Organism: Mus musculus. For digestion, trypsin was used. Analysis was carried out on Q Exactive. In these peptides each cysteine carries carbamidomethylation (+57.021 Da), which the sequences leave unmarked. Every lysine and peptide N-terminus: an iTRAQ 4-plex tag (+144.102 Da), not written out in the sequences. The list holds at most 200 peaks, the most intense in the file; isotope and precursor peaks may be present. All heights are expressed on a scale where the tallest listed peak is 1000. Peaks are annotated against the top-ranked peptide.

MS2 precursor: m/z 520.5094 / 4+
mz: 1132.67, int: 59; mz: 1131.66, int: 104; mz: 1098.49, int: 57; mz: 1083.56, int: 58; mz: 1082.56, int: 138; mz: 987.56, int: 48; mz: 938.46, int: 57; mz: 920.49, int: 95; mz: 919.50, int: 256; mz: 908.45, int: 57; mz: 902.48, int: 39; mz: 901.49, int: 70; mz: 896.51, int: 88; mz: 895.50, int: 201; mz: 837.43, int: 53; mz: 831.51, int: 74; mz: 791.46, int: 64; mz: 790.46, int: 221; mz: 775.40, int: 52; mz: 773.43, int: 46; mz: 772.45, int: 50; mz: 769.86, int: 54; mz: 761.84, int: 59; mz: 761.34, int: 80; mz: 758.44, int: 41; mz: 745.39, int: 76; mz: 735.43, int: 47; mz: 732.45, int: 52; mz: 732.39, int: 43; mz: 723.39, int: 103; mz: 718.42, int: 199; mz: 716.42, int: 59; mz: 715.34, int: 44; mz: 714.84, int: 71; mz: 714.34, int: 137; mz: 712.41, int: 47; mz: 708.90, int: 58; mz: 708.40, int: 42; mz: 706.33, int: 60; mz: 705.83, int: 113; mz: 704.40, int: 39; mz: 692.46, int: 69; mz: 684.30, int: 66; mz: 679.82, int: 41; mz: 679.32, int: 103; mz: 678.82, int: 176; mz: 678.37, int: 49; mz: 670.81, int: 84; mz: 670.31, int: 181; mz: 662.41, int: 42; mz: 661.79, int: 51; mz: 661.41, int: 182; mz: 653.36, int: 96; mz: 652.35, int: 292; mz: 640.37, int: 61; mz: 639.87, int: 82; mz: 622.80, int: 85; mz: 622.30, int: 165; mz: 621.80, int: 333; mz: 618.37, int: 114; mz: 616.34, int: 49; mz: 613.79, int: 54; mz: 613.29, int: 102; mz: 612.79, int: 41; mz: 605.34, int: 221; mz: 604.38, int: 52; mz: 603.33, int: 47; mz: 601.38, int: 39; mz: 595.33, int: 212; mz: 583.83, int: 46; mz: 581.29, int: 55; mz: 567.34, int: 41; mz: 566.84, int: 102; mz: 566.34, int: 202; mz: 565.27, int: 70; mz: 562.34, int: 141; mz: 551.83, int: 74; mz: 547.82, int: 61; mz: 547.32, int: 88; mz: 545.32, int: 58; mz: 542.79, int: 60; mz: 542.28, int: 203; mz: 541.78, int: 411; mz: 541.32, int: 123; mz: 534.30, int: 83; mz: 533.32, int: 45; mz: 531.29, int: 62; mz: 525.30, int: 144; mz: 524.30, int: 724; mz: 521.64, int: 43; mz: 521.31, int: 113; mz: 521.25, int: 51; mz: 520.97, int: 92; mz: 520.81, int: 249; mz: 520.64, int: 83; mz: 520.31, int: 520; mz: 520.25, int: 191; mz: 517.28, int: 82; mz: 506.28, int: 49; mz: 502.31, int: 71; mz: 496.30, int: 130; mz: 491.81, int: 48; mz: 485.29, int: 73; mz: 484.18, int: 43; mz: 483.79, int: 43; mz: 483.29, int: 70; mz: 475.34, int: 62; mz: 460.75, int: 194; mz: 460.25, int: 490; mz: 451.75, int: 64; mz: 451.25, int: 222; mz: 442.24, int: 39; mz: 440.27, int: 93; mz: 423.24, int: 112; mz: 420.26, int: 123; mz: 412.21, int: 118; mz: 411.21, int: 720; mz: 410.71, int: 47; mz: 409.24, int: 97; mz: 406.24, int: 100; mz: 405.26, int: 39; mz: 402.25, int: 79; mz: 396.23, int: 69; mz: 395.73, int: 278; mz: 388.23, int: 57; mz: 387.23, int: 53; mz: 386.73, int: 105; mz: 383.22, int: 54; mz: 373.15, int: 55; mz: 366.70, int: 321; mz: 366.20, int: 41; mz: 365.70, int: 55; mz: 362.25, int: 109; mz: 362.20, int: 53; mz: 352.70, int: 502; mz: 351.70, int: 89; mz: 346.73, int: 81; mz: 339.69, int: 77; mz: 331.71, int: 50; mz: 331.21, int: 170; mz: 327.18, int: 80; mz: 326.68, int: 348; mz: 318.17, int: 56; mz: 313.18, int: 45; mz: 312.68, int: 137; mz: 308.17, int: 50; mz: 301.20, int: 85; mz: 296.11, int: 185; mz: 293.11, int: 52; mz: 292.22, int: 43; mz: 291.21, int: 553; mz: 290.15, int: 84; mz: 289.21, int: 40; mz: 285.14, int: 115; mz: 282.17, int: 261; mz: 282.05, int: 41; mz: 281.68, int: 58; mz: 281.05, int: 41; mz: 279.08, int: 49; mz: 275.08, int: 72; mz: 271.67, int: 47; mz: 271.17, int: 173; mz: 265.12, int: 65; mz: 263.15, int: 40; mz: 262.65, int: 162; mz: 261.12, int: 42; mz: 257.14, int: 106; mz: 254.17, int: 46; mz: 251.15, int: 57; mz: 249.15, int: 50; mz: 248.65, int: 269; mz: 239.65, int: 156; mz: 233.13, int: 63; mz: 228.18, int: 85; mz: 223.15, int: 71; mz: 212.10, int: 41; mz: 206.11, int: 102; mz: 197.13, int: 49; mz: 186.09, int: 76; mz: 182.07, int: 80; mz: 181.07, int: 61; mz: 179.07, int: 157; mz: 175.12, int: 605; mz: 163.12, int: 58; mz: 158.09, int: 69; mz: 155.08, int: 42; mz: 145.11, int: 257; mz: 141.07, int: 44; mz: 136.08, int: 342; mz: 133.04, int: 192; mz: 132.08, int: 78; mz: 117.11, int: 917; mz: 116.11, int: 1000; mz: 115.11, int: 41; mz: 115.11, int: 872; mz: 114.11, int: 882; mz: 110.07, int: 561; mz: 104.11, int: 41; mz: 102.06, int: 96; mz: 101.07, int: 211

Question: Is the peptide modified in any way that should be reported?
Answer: None to report.

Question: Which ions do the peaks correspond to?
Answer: 175.12 y1 +R; 290.15 y2 +D; 562.34 y3 +K; 281.68 y3 2+; 661.41 y4 +V; 331.21 y4 2+; 790.46 y5 +E; 395.73 y5 2+; 919.50 y6 +E; 460.25 y6 2+; 1082.56 y7 +Y; 541.78 y7 2+; 621.80 y8 2+ +C; 678.82 y9 2+ +N; 714.34 y10 2+ +A; 282.17 b1 +H; 411.21 b2 +E; 206.11 b2 2+; 524.30 b3 +L; 262.65 b3 2+; 652.35 b4 +Q; 326.68 b4 2+; 723.39 b5 +A; 362.20 b5 2+; 837.43 b6 +N; 158.09 y1-NH3; 545.32 y3-NH3; 772.45 y5-H2O; 773.43 y5-NH3; 386.73 y5-H2O 2+; 901.49 y6-H2O; 451.25 y6-H2O 2+; 612.79 y8-H2O 2+; 613.29 y8-NH3 2+; 670.31 y9-NH3 2+; 705.83 y10-NH3 2+; 769.86 y11-NH3 2+; 506.28 b3-H2O; 318.17 b4-NH3 2+; 410.71 b6-NH3 2+; 254.17 a1; 383.22 a2; 496.30 a3; 186.09 int. AN; 265.12 int. YE-CO; 275.08 int. NC; 293.11 int. YE; 388.23 int. KD; 616.34 int. EVKD; 101.07 Q immonium; 102.06 E immonium; 110.07 H immonium; 133.04 C(cam) immonium; 136.08 Y immonium; 145.11 whole tag; 114.11 reporter ion; 115.11 reporter ion; 115.11 reporter ion; 116.11 reporter ion; 117.11 reporter ion; 263.15 b3 2+ 13C; 327.18 b4 2+ 13C; 331.71 y4 2+ 13C; 396.23 y5 2+ 13C; 412.21 b2 13C; 451.75 y6-H2O 2+ 13C; 460.75 y6 2+ 13C; 525.30 b3 13C; 542.28 y7 2+ 13C; 542.79 y7 2+ 13C2; 613.79 y8-NH3 2+ 13C; 622.30 y8 2+ 13C; 622.80 y8 2+ 13C2; 653.36 b4 13C; 662.41 y4 13C; 670.81 y9-NH3 2+ 13C; 679.32 y9 2+ 13C; 679.82 y9 2+ 13C2; 706.33 y10-NH3 2+ 13C; 714.84 y10 2+ 13C; 715.34 y10 2+ 13C2; 791.46 y5 13C; 920.49 y6 13C; 1083.56 y7 13C

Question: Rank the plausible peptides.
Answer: HELQANCYEEVKDR
Conf.: very high, 99%

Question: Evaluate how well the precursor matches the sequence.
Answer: Compared with the calculated m/z (520.5096), the error amounts to -0.5 ppm.